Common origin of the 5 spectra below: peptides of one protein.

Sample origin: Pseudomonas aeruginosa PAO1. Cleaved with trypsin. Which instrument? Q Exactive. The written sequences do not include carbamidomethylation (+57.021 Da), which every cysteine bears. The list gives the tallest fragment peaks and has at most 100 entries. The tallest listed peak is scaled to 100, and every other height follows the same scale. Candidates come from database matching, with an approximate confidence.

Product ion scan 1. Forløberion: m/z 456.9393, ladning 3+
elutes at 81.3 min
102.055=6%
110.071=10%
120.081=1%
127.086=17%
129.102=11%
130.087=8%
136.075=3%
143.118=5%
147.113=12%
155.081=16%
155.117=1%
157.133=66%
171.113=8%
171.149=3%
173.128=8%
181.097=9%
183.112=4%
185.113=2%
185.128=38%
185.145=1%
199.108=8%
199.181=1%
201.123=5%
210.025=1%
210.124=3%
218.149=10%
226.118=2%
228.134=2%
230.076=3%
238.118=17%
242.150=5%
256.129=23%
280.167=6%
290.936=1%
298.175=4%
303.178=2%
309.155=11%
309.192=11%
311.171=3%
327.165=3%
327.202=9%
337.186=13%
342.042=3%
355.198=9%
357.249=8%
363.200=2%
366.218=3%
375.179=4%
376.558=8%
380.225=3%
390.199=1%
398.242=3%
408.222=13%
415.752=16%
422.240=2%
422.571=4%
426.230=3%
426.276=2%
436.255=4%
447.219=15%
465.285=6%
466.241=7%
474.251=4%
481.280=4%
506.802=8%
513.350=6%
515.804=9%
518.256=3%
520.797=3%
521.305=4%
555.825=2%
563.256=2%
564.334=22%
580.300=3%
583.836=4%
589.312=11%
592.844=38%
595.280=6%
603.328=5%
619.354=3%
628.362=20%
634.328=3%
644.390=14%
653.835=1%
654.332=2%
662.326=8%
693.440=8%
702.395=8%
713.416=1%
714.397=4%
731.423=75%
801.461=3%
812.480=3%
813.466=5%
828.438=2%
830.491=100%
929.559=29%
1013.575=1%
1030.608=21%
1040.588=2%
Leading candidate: LAGPTVVSMRPLK, 99%
Ion assignments: int GP-28 127.086, y1-18 129.102, y1-17 130.087, y1 147.113, int GP 155.081, a2 157.133, int PT-28 171.113, int TV-28 173.128, int PT-18 181.097, int TV-18 183.112, b2 185.128, int PT 199.108, int TV 201.123, int AGP 226.118, int GPT-18 238.118, b3 242.150, int GPT 256.129, int PTV-18 280.167, int PTV 298.175, int AGPT 327.165, int GPTV 355.198, y3 357.249, y6^2 366.218, int SMR 375.179, y10^3 376.558, y7^2 415.752, b5-18 422.240, y8^2 465.285, int VSMR 474.251, y9-18^2 506.802, y4 513.350, y9^2 515.804, b6-18 521.305, y10-17^2 555.825, y10^2 564.334, y11-18^2 583.836, y11^2 592.844, y12-18^2 619.354, y12^2 628.362, y5 644.390, y6-18 713.416, y6-17 714.397, y6 731.423, y7-18 812.480, y7-17 813.466, y7 830.491, y8 929.559, y9-17 1013.575, y9 1030.608

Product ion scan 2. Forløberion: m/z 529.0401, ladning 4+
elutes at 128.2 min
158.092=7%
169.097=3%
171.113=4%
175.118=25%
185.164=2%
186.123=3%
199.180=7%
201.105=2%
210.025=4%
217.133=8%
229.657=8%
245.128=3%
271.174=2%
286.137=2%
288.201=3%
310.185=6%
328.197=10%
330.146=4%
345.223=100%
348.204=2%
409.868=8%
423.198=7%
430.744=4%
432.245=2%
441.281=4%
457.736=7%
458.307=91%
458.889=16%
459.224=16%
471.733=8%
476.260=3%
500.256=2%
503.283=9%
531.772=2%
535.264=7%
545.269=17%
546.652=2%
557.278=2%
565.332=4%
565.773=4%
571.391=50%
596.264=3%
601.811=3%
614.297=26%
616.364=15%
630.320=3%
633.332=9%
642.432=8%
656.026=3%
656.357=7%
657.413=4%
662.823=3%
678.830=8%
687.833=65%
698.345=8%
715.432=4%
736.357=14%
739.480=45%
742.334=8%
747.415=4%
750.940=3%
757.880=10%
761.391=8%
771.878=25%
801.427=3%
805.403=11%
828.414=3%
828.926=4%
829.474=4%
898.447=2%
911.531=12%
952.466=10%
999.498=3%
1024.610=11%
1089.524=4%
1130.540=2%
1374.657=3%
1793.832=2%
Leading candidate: FPMTHGAPLHLGDPALIGIR, 99%
Ion assignments: y1-17 158.092, int AP 169.097, int LG 171.113, y1 175.118, a2 217.133, y4^2 229.657, b2 245.128, y2-17 271.174, int LGD 286.137, y2 288.201, y3-17 328.197, int PMT 330.146, y3 345.223, int PLH 348.204, int HLGD 423.198, y4-17 441.281, y4 458.307, b13^3 458.889, b13^3 M+1 459.224, b10^2 545.269, y5 571.391, b5-18 596.264, b11^2 601.811, b12^2 630.320, int PLHLGD 633.332, y6 642.432, y19^3 656.026, y19^3 M+1 656.357, b13-18^2 678.830, b13^2 687.833, b14^2 736.357, y7 739.480, b7 742.334, b15^2 771.878, b16^2 828.414, y9 911.531, b9 952.466, y10 1024.610, b10 1089.524, b13 1374.657

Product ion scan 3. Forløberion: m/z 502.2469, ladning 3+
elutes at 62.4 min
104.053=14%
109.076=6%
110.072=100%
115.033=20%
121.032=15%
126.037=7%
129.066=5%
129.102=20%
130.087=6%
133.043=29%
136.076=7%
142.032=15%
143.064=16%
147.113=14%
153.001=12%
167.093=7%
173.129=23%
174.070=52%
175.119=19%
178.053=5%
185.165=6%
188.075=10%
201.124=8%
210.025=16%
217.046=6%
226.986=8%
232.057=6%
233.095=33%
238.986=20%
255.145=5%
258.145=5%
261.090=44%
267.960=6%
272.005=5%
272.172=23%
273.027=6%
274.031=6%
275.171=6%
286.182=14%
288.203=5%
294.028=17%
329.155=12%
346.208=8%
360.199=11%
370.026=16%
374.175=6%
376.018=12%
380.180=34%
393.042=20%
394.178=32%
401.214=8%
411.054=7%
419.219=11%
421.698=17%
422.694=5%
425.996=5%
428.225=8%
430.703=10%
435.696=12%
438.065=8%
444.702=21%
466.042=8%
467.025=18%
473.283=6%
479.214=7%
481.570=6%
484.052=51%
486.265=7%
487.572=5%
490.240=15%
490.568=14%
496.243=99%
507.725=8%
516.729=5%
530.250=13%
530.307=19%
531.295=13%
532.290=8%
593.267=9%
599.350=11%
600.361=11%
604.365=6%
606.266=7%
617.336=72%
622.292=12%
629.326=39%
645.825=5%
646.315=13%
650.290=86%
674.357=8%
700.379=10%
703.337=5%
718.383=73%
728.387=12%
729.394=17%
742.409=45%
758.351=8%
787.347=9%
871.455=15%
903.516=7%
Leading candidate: RGDYTGHTSGLGQR, 99%
Ion assignments: imm(H) 110.072, imm(Y) 136.076, y1 175.119, int SGL 258.145, b3 329.155, y3 360.199, b7^2 394.178, y8-18^2 419.219, y8^2 428.225, b8-18^2 435.696, b8^2 444.702, y4 473.283, b9-18^2 479.214, p-18^3 496.243, b10-18^2 507.725, b10^2 516.729, y5 530.307, b5 593.267, y6 617.336, a6 622.292, b6 650.290, y7-18 700.379, y7 718.383, b7 787.347

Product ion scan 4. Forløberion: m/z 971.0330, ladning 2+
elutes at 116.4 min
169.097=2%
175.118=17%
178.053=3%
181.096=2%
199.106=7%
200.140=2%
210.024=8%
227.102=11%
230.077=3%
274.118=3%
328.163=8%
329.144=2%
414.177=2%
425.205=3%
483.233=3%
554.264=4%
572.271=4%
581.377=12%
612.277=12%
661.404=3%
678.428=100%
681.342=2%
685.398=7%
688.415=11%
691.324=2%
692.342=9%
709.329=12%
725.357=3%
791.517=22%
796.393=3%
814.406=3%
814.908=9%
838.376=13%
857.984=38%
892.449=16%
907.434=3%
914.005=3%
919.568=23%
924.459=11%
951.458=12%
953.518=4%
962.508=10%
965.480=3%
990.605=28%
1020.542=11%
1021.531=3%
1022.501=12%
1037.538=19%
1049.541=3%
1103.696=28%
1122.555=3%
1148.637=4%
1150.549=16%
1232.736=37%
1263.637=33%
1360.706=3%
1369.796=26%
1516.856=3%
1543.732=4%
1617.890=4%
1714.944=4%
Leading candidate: PEPTFHELAQLPPPVLR, 99%
Ion assignments: y1 175.118, a2 199.106, b2 227.102, int FHE 414.177, b4 425.205, int PTFH 483.233, b5-18 554.264, b5 572.271, y5 581.377, int PTFHE 612.277, y6-17 661.404, y6 678.428, y12^2 685.398, b6-18 691.324, b6 709.329, int PTFHEL 725.357, y7 791.517, b7 838.376, y15^2 857.984, y16-17^2 914.005, y8 919.568, b8 951.458, p-17^2 962.508, y9 990.605, b9 1022.501, y10 1103.696, a10 1122.555, b10 1150.549, y11 1232.736, b11 1263.637, b12 1360.706, y12 1369.796, y13 1516.856, y14 1617.890, y15 1714.944

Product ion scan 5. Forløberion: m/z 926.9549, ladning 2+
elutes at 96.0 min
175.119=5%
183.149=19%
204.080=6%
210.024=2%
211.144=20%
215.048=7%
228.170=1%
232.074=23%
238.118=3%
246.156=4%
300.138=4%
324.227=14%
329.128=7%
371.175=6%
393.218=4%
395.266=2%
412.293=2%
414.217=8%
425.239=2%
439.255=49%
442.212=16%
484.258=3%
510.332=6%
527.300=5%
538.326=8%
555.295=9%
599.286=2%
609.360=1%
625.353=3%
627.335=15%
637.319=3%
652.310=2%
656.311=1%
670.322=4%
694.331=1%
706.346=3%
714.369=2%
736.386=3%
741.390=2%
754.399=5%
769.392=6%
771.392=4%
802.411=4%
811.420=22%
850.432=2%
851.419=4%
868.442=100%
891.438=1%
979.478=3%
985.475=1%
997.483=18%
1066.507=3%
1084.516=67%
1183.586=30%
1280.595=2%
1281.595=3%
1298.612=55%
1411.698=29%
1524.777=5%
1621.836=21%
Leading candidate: ACPLLDVSEPGSPHFAR, 99%
Ion assignments: y1 175.119, int PL-28 183.149, a2 204.080, int PL 211.144, b2 232.074, y2 246.156, int PLL 324.227, b3 329.128, int CPL 371.175, a4 414.217, int PLLD 439.255, b4 442.212, int CPLL 484.258, a5 527.300, int PLLDV 538.326, b5 555.295, int PLLDVS 625.353, y5 627.335, b6-18 652.310, b6 670.322, y13^2 706.346, y6 714.369, b7 769.392, y7 771.392, y15-18^2 802.411, y15^2 811.420, y8-18 850.432, y8-17 851.419, y8 868.442, y16^2 891.438, y9-18 979.478, b9 985.475, y9 997.483, y10-18 1066.507, y10 1084.516, y11 1183.586, y12-18 1280.595, y12-17 1281.595, y12 1298.612, y13 1411.698, y14 1524.777, y15 1621.836

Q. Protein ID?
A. Putative hydro-lyase PA2116 (PA2116, Q9I1Z9).

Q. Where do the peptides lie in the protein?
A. PEPTFHELAQLPPPVLR (2-18), RGDYTGHTSGLGQR (23-36), ACPLLDVSEPGSPHFAR (63-79), LAGPTVVSMRPLK (162-174), FPMTHGAPLHLGDPALIGIR (188-207).

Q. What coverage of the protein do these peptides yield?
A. The peptides include 81 of the 265 residues of the protein (31%).